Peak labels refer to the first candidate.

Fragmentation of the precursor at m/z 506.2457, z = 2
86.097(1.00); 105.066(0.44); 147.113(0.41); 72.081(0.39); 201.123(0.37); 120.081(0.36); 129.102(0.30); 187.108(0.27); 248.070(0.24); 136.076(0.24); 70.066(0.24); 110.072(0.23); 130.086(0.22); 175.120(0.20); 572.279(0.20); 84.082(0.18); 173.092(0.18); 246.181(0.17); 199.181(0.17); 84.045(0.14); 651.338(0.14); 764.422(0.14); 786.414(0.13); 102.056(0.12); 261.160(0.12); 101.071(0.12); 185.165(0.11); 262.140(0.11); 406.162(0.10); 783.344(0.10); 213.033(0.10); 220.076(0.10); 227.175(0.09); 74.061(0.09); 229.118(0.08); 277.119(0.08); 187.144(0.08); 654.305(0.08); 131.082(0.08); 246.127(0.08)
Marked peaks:
m/z 147.11: y1
m/z 246.18: y2
m/z 651.34: y5
m/z 764.42: y6
m/z 248.07: b2
m/z 129.10: y1-H2O
m/z 130.09: y1-NH3
m/z 220.08: a2
m/z 406.16: FEE internal
m/z 72.08: imm V
m/z 84.05: imm E-H2O
m/z 84.08: imm K-NH3
m/z 86.10: imm L/I
m/z 102.06: imm E
m/z 120.08: imm F
Putative peptide: SC(+57.02)LFEEVK [0.98]
PTMs: carbamidomethylation on C2; Chemical formula: C44H70N10O15S; Error: +2.5 ppm; Matched intensity: 50%; Bonds covered: 4 of 7; Source protein: 39S ribosomal protein L33, mitochondrial (CELE_R186.8, Q7YTL0); Protein positions: 44-51; Protein's organism: Caenorhabditis elegans; Neutral mass: 1010.477 Da

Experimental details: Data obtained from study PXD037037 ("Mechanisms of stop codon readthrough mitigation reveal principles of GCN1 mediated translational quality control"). Species in the dataset: Caenorhabditis elegans and Homo sapiens. The digesting enzyme was trypsin. The measurements used Q Exactive HF as the mass spectrometer and HCD for fragmentation.